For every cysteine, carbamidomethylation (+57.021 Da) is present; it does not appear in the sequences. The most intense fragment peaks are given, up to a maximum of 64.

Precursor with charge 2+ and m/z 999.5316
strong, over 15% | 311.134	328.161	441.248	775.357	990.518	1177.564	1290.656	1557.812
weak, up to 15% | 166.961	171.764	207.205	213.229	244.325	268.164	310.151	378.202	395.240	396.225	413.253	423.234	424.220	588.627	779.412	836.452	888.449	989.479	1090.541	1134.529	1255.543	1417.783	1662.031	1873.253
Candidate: QAQIPGLLSTTLPGQDSGSK
Match probability: 90%
PTMs: none | Molecular formula: C85H144N24O31 | Calculated mass: 1997.0429 Da | Mass error: +2.9 ppm | Matched intensity: 88% | Cleavages seen: 9 of 19 | Species: Homo sapiens | Observed mass: 1997.049 Da
Peak assignments:
m/z 268.16: int. IPG
m/z 310.15: b(3)-18
m/z 311.13: b(3)-17
m/z 328.16: b(3)
m/z 378.20: y(4)
m/z 396.23: int. QIPG
m/z 413.25: a(4)
m/z 423.23: b(4)-18
m/z 424.22: b(4)-17
m/z 441.25: b(4)
m/z 775.36: y(8)
m/z 779.41: y(16)(2+)
m/z 888.45: y(9)
m/z 989.48: y(10)
m/z 990.52: p-18(2+)
m/z 1090.54: y(11)
m/z 1177.56: y(12)
m/z 1290.66: y(13)
m/z 1557.81: y(16)

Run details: This one is from Homo sapiens. The sample: strain: HEK293T; material: cells. Proteolysis was carried out with trypsin. The fragments were produced by HCD.